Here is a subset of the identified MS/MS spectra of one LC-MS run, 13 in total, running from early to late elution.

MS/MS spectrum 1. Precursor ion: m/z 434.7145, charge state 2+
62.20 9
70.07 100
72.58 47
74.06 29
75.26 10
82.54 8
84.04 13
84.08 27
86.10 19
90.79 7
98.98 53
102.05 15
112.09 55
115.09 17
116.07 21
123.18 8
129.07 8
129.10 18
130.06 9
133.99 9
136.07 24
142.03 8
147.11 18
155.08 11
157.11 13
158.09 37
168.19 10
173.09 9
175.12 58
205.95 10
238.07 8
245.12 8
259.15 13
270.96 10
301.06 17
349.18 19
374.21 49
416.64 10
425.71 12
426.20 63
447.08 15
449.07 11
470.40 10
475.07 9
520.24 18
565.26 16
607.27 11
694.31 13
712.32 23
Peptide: RFSESSR
Certainty: high
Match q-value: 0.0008
Interpreted peaks:
62.20 9 unassigned
70.07 100 unassigned
72.58 47 unassigned
74.06 29 unassigned
75.26 10 unassigned
82.54 8 unassigned
84.04 13 E-H2O immonium
84.08 27 unassigned
86.10 19 unassigned
90.79 7 unassigned
98.98 53 unassigned
102.05 15 E immonium
112.09 55 R-NH3 immonium
115.09 17 unassigned
116.07 21 unassigned
123.18 8 unassigned
129.07 8 unassigned
129.10 18 unassigned
130.06 9 unassigned
133.99 9 unassigned
136.07 24 unassigned
142.03 8 unassigned
147.11 18 unassigned
155.08 11 unassigned
157.11 13 y1-H2O
158.09 37 y1-NH3
168.19 10 unassigned
173.09 9 unassigned
175.12 58 y1
205.95 10 unassigned
238.07 8 unassigned
245.12 8 y2-NH3
259.15 13 unassigned
270.96 10 unassigned
301.06 17 unassigned
349.18 19 y3
374.21 49 unassigned
416.64 10 unassigned
425.71 12 precursor-H2O^2+
426.20 63 precursor-NH3^2+
447.08 15 unassigned
449.07 11 unassigned
470.40 10 unassigned
475.07 9 unassigned
520.24 18 b4
565.26 16 y5
607.27 11 b5
694.31 13 b6
712.32 23 y6

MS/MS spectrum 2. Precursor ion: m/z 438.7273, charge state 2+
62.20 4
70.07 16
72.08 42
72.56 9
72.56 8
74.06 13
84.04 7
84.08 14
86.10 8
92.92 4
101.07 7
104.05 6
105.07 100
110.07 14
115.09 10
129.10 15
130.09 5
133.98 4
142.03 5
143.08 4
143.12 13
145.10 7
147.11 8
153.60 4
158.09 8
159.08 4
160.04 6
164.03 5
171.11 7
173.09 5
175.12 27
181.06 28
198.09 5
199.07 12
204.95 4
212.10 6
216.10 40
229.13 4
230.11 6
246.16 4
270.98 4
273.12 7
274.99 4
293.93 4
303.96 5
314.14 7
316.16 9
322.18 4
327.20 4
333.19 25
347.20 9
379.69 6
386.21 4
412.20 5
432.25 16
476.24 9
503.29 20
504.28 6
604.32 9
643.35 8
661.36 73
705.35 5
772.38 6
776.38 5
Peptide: SQGTAVSAR
Certainty: high
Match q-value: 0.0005
Interpreted peaks:
62.20 4 unassigned
70.07 16 unassigned
72.08 42 V immonium
72.56 9 unassigned
72.56 8 unassigned
74.06 13 T immonium
84.04 7 Q-NH3 immonium
84.08 14 unassigned
86.10 8 unassigned
92.92 4 unassigned
101.07 7 Q immonium
104.05 6 unassigned
105.07 100 unassigned
110.07 14 unassigned
115.09 10 unassigned
129.10 15 unassigned
130.09 5 unassigned
133.98 4 unassigned
142.03 5 unassigned
143.08 4 unassigned
143.12 13 unassigned
145.10 7 int TA-CO
147.11 8 unassigned
153.60 4 unassigned
158.09 8 y1-NH3
159.08 4 int GT
160.04 6 unassigned
164.03 5 unassigned
171.11 7 unassigned
173.09 5 int TA
175.12 27 y1
181.06 28 unassigned
198.09 5 b2-H2O
199.07 12 b2-NH3
204.95 4 unassigned
212.10 6 int GTA-H2O
216.10 40 b2
229.13 4 y2-NH3
230.11 6 int GTA
246.16 4 y2
270.98 4 unassigned
273.12 7 b3
274.99 4 unassigned
293.93 4 unassigned
303.96 5 unassigned
314.14 7 unassigned
316.16 9 y3-NH3
322.18 4 y7-H2O^2+
327.20 4 unassigned
333.19 25 y3
347.20 9 unassigned
379.69 6 unassigned
386.21 4 y8-H2O^2+
412.20 5 unassigned
432.25 16 y4
476.24 9 unassigned
503.29 20 y5
504.28 6 unassigned
604.32 9 unassigned
643.35 8 y7-H2O
661.36 73 y7
705.35 5 unassigned
772.38 6 unassigned
776.38 5 unassigned
Probably co-isolated: VATQETRA (2+, m/z 438.23): b2 (171.11), y3 (347.20), y4 (476.24), y6 (705.35), y7 (776.38)

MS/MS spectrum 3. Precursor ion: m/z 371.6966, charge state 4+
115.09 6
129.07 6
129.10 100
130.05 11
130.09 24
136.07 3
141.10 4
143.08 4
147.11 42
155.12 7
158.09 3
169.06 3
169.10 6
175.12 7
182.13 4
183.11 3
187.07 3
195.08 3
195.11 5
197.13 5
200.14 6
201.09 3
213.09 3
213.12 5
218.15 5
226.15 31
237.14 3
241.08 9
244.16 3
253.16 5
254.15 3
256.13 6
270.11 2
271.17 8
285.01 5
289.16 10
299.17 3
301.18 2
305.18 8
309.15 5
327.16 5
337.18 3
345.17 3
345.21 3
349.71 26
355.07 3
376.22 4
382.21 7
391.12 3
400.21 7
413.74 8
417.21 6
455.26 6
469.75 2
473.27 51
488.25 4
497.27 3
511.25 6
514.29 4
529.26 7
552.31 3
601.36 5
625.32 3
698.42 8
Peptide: KAAEEEGAPKPASAK
Certainty: high
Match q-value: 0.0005
Interpreted peaks:
115.09 6 int AA-CO
129.07 6 int GA
129.10 100 y1-H2O
130.05 11 unassigned
130.09 24 y1-NH3
136.07 3 unassigned
141.10 4 int AP-CO
143.08 4 int AA
147.11 42 y1
155.12 7 unassigned
158.09 3 unassigned
169.06 3 int EG-H2O
169.10 6 int AP
175.12 7 unassigned
182.13 4 b2-H2O
183.11 3 b2-NH3
187.07 3 int EG
195.08 3 unassigned
195.11 5 unassigned
197.13 5 unassigned
200.14 6 b2
201.09 3 int AE
213.09 3 unassigned
213.12 5 unassigned
218.15 5 y2
226.15 31 int PK
237.14 3 y5^2+
241.08 9 unassigned
244.16 3 unassigned
253.16 5 b3-H2O
254.15 3 b3-NH3
256.13 6 b5-H2O^2+
270.11 2 unassigned
271.17 8 b3
285.01 5 unassigned
289.16 10 unassigned
299.17 3 unassigned
301.18 2 y6^2+
305.18 8 y3
309.15 5 unassigned
327.16 5 int PASA
337.18 3 unassigned
345.17 3 unassigned
345.21 3 unassigned
349.71 26 y7^2+
355.07 3 unassigned
376.22 4 y4
382.21 7 b4-H2O
391.12 3 unassigned
400.21 7 b4
413.74 8 y9^2+
417.21 6 unassigned
455.26 6 y5-H2O
469.75 2 unassigned
473.27 51 y5
488.25 4 unassigned
497.27 3 unassigned
511.25 6 b5-H2O
514.29 4 unassigned
529.26 7 b5
552.31 3 int PKPASA
601.36 5 y6
625.32 3 unassigned
698.42 8 y7

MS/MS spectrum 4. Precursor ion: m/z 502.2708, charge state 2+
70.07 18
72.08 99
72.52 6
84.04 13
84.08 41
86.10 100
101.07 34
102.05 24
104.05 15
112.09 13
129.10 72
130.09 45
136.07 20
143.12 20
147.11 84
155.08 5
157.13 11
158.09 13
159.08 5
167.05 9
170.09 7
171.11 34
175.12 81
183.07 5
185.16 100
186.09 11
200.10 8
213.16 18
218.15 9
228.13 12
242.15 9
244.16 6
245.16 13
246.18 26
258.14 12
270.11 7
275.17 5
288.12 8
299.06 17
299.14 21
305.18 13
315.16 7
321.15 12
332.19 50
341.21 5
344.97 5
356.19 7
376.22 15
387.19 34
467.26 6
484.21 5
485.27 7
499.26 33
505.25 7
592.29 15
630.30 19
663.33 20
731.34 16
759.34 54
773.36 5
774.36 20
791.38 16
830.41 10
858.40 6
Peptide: LVQASEASAK
Certainty: high
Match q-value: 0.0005
Interpreted peaks:
70.07 18 unassigned
72.08 99 V immonium
72.52 6 unassigned
84.04 13 E-H2O immonium
84.08 41 K-NH3 immonium
86.10 100 L/I immonium
101.07 34 Q immonium
102.05 24 E immonium
104.05 15 unassigned
112.09 13 unassigned
129.10 72 y1-H2O
130.09 45 y1-NH3
136.07 20 unassigned
143.12 20 unassigned
147.11 84 y1
155.08 5 unassigned
157.13 11 unassigned
158.09 13 unassigned
159.08 5 int AS
167.05 9 unassigned
170.09 7 unassigned
171.11 34 unassigned
175.12 81 unassigned
183.07 5 unassigned
185.16 100 a2
186.09 11 unassigned
200.10 8 int QA
213.16 18 b2
218.15 9 y2
228.13 12 int VQ
242.15 9 unassigned
244.16 6 unassigned
245.16 13 unassigned
246.18 26 unassigned
258.14 12 unassigned
270.11 7 int ASE-H2O
275.17 5 unassigned
288.12 8 int ASE
299.06 17 unassigned
299.14 21 unassigned
305.18 13 y3
315.16 7 unassigned
321.15 12 unassigned
332.19 50 unassigned
341.21 5 b3
344.97 5 unassigned
356.19 7 unassigned
376.22 15 y4
387.19 34 y8-H2O^2+
467.26 6 unassigned
484.21 5 unassigned
485.27 7 unassigned
499.26 33 unassigned
505.25 7 y5
592.29 15 y6
630.30 19 unassigned
663.33 20 y7
731.34 16 unassigned
759.34 54 unassigned
773.36 5 unassigned
774.36 20 y8-NH3
791.38 16 y8
830.41 10 unassigned
858.40 6 unassigned

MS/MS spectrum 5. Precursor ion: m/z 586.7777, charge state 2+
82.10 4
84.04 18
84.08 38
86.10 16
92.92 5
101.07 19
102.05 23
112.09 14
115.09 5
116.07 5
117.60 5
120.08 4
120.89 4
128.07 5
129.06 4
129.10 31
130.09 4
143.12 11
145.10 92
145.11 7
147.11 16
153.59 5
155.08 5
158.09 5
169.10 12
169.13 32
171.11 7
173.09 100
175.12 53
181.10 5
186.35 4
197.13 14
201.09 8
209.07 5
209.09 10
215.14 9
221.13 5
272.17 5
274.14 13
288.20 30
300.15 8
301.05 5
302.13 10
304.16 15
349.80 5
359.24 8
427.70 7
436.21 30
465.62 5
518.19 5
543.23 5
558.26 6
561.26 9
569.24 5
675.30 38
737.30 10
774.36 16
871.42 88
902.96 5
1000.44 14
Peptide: TAEPVNQEER
Certainty: high
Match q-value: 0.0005
Interpreted peaks:
82.10 4 unassigned
84.04 18 E-H2O immonium
84.08 38 unassigned
86.10 16 unassigned
92.92 5 unassigned
101.07 19 Q immonium
102.05 23 E immonium
112.09 14 R-NH3 immonium
115.09 5 unassigned
116.07 5 unassigned
117.60 5 unassigned
120.08 4 unassigned
120.89 4 unassigned
128.07 5 unassigned
129.06 4 unassigned
129.10 31 unassigned
130.09 4 unassigned
143.12 11 unassigned
145.10 92 a2
145.11 7 unassigned
147.11 16 unassigned
153.59 5 unassigned
155.08 5 b2-H2O
158.09 5 y1-NH3
169.10 12 unassigned
169.13 32 int PV-CO
171.11 7 unassigned
173.09 100 b2
175.12 53 y1
181.10 5 unassigned
186.35 4 unassigned
197.13 14 int PV
201.09 8 int AE
209.07 5 unassigned
209.09 10 unassigned
215.14 9 unassigned
221.13 5 unassigned
272.17 5 unassigned
274.14 13 a3
288.20 30 unassigned
300.15 8 unassigned
301.05 5 unassigned
302.13 10 b3
304.16 15 y2
349.80 5 unassigned
359.24 8 unassigned
427.70 7 y7-NH3^2+
436.21 30 y7^2+
465.62 5 unassigned
518.19 5 unassigned
543.23 5 unassigned
558.26 6 unassigned
561.26 9 y4
569.24 5 unassigned
675.30 38 y5
737.30 10 unassigned
774.36 16 y6
871.42 88 y7
902.96 5 unassigned
1000.44 14 unassigned

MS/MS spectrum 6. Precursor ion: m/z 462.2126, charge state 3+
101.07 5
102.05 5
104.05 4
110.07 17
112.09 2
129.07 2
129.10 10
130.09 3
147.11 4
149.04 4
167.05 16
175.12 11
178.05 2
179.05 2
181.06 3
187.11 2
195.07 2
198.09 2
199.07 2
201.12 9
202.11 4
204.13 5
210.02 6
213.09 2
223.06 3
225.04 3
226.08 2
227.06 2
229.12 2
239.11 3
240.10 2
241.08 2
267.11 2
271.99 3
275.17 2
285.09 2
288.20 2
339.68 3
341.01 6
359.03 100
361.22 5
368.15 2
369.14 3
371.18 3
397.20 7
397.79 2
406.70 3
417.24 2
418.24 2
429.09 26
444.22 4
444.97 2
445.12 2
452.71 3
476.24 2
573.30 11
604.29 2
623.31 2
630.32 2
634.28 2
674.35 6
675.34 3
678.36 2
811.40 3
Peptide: VEDTEHTPDSVR
Certainty: high
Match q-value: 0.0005
Interpreted peaks:
101.07 5 unassigned
102.05 5 E immonium
104.05 4 unassigned
110.07 17 H immonium
112.09 2 R-NH3 immonium
129.07 2 unassigned
129.10 10 unassigned
130.09 3 unassigned
147.11 4 unassigned
149.04 4 unassigned
167.05 16 unassigned
175.12 11 y1
178.05 2 unassigned
179.05 2 unassigned
181.06 3 unassigned
187.11 2 unassigned
195.07 2 unassigned
198.09 2 unassigned
199.07 2 unassigned
201.12 9 a2
202.11 4 unassigned
204.13 5 unassigned
210.02 6 unassigned
213.09 2 unassigned
223.06 3 unassigned
225.04 3 unassigned
226.08 2 unassigned
227.06 2 unassigned
229.12 2 b2
239.11 3 unassigned
240.10 2 unassigned
241.08 2 unassigned
267.11 2 unassigned
271.99 3 unassigned
275.17 2 unassigned
285.09 2 unassigned
288.20 2 unassigned
339.68 3 unassigned
341.01 6 unassigned
359.03 100 unassigned
361.22 5 y3
368.15 2 int TEH
369.14 3 unassigned
371.18 3 unassigned
397.20 7 y7-H2O^2+
397.79 2 unassigned
406.70 3 unassigned
417.24 2 unassigned
418.24 2 unassigned
429.09 26 unassigned
444.22 4 unassigned
444.97 2 unassigned
445.12 2 unassigned
452.71 3 unassigned
476.24 2 y4
573.30 11 y5
604.29 2 unassigned
623.31 2 unassigned
630.32 2 unassigned
634.28 2 y11-H2O^2+
674.35 6 y6
675.34 3 unassigned
678.36 2 unassigned
811.40 3 y7

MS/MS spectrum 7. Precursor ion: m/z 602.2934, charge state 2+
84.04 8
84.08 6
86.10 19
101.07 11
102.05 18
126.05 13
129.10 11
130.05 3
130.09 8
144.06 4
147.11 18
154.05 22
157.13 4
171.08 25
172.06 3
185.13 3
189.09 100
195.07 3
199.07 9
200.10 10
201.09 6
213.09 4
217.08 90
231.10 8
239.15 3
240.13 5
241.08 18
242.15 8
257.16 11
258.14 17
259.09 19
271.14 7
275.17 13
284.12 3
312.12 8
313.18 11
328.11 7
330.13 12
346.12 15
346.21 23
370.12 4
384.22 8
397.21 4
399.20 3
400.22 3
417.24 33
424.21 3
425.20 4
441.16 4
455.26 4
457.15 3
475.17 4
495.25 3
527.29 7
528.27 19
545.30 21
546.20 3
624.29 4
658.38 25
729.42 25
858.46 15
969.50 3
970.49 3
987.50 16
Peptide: SEEEALQAAQK
Certainty: high
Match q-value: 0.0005
Interpreted peaks:
84.04 8 E-H2O immonium
84.08 6 K-NH3 immonium
86.10 19 L/I immonium
101.07 11 Q immonium
102.05 18 E immonium
126.05 13 unassigned
129.10 11 y1-H2O
130.05 3 unassigned
130.09 8 y1-NH3
144.06 4 unassigned
147.11 18 y1
154.05 22 unassigned
157.13 4 int AL-CO
171.08 25 unassigned
172.06 3 unassigned
185.13 3 int AL
189.09 100 a2
195.07 3 unassigned
199.07 9 b2-H2O
200.10 10 int QA
201.09 6 int EA
213.09 4 unassigned
217.08 90 b2
231.10 8 int EE-CO
239.15 3 unassigned
240.13 5 unassigned
241.08 18 int EE-H2O
242.15 8 int LQ
257.16 11 y2-H2O
258.14 17 y2-NH3
259.09 19 int EE
271.14 7 int QAA
275.17 13 y2
284.12 3 unassigned
312.12 8 int EEA-H2O
313.18 11 int ALQ
328.11 7 b3-H2O
330.13 12 int EEA
346.12 15 b3
346.21 23 y3
370.12 4 unassigned
384.22 8 int ALQA
397.21 4 unassigned
399.20 3 int QAAQ
400.22 3 unassigned
417.24 33 y4
424.21 3 unassigned
425.20 4 unassigned
441.16 4 unassigned
455.26 4 unassigned
457.15 3 b4-H2O
475.17 4 b4
495.25 3 unassigned
527.29 7 unassigned
528.27 19 y5-NH3
545.30 21 y5
546.20 3 b5
624.29 4 unassigned
658.38 25 y6
729.42 25 y7
858.46 15 y8
969.50 3 y9-H2O
970.49 3 unassigned
987.50 16 y9

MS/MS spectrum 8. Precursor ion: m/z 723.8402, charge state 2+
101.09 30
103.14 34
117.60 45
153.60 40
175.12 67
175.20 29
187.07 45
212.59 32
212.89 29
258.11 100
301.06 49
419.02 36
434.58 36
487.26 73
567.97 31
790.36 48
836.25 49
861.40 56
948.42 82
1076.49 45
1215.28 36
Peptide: ADALQSASSEPAGSR
Certainty: high
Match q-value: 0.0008
Interpreted peaks:
101.09 30 unassigned
103.14 34 unassigned
117.60 45 unassigned
153.60 40 unassigned
175.12 67 y1
175.20 29 unassigned
187.07 45 b2
212.59 32 unassigned
212.89 29 unassigned
258.11 100 b3
301.06 49 unassigned
419.02 36 unassigned
434.58 36 unassigned
487.26 73 y5
567.97 31 unassigned
790.36 48 y8
836.25 49 unassigned
861.40 56 y9
948.42 82 y10
1076.49 45 y11
1215.28 36 unassigned

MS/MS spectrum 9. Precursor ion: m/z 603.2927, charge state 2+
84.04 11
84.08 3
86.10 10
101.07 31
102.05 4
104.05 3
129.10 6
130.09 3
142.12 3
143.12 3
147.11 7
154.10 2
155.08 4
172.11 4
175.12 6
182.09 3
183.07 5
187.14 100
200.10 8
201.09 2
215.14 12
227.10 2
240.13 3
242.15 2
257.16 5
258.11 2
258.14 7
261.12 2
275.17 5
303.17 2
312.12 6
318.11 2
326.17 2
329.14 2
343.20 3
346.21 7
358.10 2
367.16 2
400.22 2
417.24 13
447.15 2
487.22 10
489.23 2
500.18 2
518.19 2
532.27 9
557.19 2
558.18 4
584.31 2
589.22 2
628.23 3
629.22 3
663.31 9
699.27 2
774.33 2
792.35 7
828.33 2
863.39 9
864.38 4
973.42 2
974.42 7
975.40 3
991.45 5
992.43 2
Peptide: TIQAEMDAAQK
Certainty: high
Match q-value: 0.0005
Interpreted peaks:
84.04 11 E-H2O immonium
84.08 3 K-NH3 immonium
86.10 10 L/I immonium
101.07 31 Q immonium
102.05 4 E immonium
104.05 3 M immonium
129.10 6 y1-H2O
130.09 3 y1-NH3
142.12 3 unassigned
143.12 3 unassigned
147.11 7 y1
154.10 2 unassigned
155.08 4 unassigned
172.11 4 int QA-CO
175.12 6 unassigned
182.09 3 unassigned
183.07 5 int AE-H2O
187.14 100 a2
200.10 8 int QA
201.09 2 int AE
215.14 12 b2
227.10 2 unassigned
240.13 3 unassigned
242.15 2 int IQ
257.16 5 y2-H2O
258.11 2 int DAA
258.14 7 y2-NH3
261.12 2 unassigned
275.17 5 y2
303.17 2 unassigned
312.12 6 unassigned
318.11 2 int MDA
326.17 2 b3-NH3
329.14 2 int QAE
343.20 3 b3
346.21 7 y3
358.10 2 unassigned
367.16 2 unassigned
400.22 2 y4-NH3
417.24 13 y4
447.15 2 int AEMD
487.22 10 y9-H2O^2+
489.23 2 unassigned
500.18 2 unassigned
518.19 2 unassigned
532.27 9 y5
557.19 2 unassigned
558.18 4 unassigned
584.31 2 unassigned
589.22 2 unassigned
628.23 3 unassigned
629.22 3 unassigned
663.31 9 y6
699.27 2 unassigned
774.33 2 y7-H2O
792.35 7 y7
828.33 2 unassigned
863.39 9 y8
864.38 4 unassigned
973.42 2 unassigned
974.42 7 y9-NH3
975.40 3 unassigned
991.45 5 y9
992.43 2 unassigned

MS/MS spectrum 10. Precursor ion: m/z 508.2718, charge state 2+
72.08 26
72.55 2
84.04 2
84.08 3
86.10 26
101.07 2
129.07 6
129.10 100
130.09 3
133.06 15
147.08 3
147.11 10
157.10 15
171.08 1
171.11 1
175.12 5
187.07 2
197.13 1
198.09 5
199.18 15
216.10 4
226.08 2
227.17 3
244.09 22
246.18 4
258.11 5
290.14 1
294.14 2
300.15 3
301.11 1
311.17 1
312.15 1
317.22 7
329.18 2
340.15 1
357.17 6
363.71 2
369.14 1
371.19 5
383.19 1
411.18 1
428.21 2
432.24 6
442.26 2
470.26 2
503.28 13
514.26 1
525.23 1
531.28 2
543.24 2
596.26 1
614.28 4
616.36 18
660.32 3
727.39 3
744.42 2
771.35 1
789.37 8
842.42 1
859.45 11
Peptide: LIEEQLDR
Certainty: high
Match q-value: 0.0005
Interpreted peaks:
72.08 26 unassigned
72.55 2 unassigned
84.04 2 E-H2O immonium
84.08 3 unassigned
86.10 26 L/I immonium
101.07 2 Q immonium
129.07 6 unassigned
129.10 100 unassigned
130.09 3 unassigned
133.06 15 unassigned
147.08 3 unassigned
147.11 10 unassigned
157.10 15 unassigned
171.08 1 unassigned
171.11 1 unassigned
175.12 5 y1
187.07 2 unassigned
197.13 1 unassigned
198.09 5 unassigned
199.18 15 a2
216.10 4 unassigned
226.08 2 unassigned
227.17 3 b2
244.09 22 unassigned
246.18 4 unassigned
258.11 5 unassigned
290.14 1 y2
294.14 2 unassigned
300.15 3 unassigned
301.11 1 unassigned
311.17 1 unassigned
312.15 1 unassigned
317.22 7 unassigned
329.18 2 unassigned
340.15 1 unassigned
357.17 6 unassigned
363.71 2 unassigned
369.14 1 unassigned
371.19 5 unassigned
383.19 1 unassigned
411.18 1 unassigned
428.21 2 unassigned
432.24 6 unassigned
442.26 2 unassigned
470.26 2 unassigned
503.28 13 unassigned
514.26 1 y4-NH3
525.23 1 unassigned
531.28 2 y4
543.24 2 unassigned
596.26 1 unassigned
614.28 4 unassigned
616.36 18 unassigned
660.32 3 y5
727.39 3 unassigned
744.42 2 unassigned
771.35 1 y6-H2O
789.37 8 y6
842.42 1 unassigned
859.45 11 unassigned

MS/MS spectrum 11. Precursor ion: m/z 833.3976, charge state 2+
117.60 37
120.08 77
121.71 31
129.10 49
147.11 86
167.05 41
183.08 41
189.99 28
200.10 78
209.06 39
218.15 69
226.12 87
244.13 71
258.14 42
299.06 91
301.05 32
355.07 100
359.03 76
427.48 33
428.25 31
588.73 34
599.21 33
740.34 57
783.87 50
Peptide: VSGLAQDKEEDEFAK
Certainty: fairly high
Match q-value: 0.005
Interpreted peaks:
117.60 37 unassigned
120.08 77 F immonium
121.71 31 unassigned
129.10 49 y1-H2O
147.11 86 y1
167.05 41 unassigned
183.08 41 unassigned
189.99 28 unassigned
200.10 78 int AQ
209.06 39 unassigned
218.15 69 y2
226.12 87 b3-H2O
244.13 71 b3
258.14 42 int KE
299.06 91 unassigned
301.05 32 unassigned
355.07 100 unassigned
359.03 76 unassigned
427.48 33 unassigned
428.25 31 b5
588.73 34 unassigned
599.21 33 unassigned
740.34 57 y13^2+
783.87 50 y14^2+

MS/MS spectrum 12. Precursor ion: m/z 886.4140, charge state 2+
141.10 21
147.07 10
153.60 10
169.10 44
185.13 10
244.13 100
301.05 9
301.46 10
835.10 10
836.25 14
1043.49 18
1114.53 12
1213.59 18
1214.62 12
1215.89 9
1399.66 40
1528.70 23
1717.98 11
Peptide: LAETVEREDAVADEPAG
Certainty: fairly high
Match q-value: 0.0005
Interpreted peaks:
141.10 21 int PA-CO
147.07 10 y2
153.60 10 unassigned
169.10 44 int PA
185.13 10 b2
244.13 100 y3
301.05 9 unassigned
301.46 10 unassigned
835.10 10 unassigned
836.25 14 unassigned
1043.49 18 b9
1114.53 12 b10
1213.59 18 b11
1214.62 12 unassigned
1215.89 9 unassigned
1399.66 40 b13
1528.70 23 b14
1717.98 11 unassigned

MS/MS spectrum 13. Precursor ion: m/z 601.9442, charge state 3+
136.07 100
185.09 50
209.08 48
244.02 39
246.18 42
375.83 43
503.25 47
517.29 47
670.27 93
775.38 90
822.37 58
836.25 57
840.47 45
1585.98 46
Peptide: SPSPDADPYVEEGDVVK
Certainty: fairly high
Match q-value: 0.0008
Interpreted peaks:
136.07 100 Y immonium
185.09 50 b2
209.08 48 unassigned
244.02 39 unassigned
246.18 42 y2
375.83 43 unassigned
503.25 47 unassigned
517.29 47 y5
670.27 93 b7
775.38 90 y7
822.37 58 unassigned
836.25 57 unassigned
840.47 45 unassigned
1585.98 46 unassigned

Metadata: Organism of origin: Nitrospira moscoviensis. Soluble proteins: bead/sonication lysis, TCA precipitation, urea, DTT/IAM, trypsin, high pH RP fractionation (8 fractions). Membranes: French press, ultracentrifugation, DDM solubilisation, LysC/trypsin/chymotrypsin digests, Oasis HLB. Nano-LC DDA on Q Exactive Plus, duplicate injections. Conditions of this sample: run type: fraction series; strain: M-1; genome: NZ_CP011801.1; material: cells; medium: NOB mineral salts medium with nitrite; setting: membrane bioreactor, steady state; extract: soluble protein fraction, high pH reversed-phase fractionated; fraction: high pH fraction 1. Proteins were proteolysed with trypsin.